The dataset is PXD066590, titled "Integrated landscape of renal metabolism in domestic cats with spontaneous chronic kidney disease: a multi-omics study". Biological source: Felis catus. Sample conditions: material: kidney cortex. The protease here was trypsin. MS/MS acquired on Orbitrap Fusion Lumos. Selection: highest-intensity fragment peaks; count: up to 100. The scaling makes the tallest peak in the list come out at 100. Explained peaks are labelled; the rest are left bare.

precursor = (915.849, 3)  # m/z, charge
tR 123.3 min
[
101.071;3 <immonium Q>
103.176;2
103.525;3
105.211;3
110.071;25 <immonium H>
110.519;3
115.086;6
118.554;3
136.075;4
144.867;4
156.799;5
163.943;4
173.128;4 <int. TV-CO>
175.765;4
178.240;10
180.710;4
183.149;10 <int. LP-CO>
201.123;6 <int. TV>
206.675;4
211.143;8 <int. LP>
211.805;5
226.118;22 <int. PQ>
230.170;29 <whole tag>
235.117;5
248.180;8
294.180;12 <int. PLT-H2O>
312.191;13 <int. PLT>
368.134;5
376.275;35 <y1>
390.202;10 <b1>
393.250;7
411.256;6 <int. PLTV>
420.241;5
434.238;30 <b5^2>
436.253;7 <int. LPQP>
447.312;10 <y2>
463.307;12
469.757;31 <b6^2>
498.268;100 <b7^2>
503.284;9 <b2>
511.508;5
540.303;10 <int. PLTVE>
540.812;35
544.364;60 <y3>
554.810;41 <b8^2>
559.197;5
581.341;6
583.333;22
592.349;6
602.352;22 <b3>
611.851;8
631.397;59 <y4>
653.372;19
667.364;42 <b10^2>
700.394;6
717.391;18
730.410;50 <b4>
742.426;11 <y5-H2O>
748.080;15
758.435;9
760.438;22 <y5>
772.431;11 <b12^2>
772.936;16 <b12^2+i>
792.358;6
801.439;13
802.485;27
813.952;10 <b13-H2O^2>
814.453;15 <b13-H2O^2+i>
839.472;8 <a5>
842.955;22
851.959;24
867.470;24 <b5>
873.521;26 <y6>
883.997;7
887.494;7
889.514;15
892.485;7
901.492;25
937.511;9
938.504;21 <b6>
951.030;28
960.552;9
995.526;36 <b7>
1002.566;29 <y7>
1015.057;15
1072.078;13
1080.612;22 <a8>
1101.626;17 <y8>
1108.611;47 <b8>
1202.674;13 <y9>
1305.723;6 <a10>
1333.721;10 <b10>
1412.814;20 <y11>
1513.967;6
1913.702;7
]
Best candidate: (tmt)-C(cam)LVQHAGLPQPLTVELESPAK(tmt) - high, 99%
Modified residues: a TMT 6/10/11-plex tag on the N-terminus, carbamidomethylation on C1 and a TMT 6/10/11-plex tag on K21
Share of listed intensity explained: 67%
Cleavages seen: 18 of 20
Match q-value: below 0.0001
Observed mass: 2744.525 Da
Likely also present: (tmt)-TGQEYK(tmt)PGNPATVVQNVSSVSVASPLESK(tmt) [z=4] - y2 463.307, y3 592.349, y5 802.485, y6 889.514, y7 960.552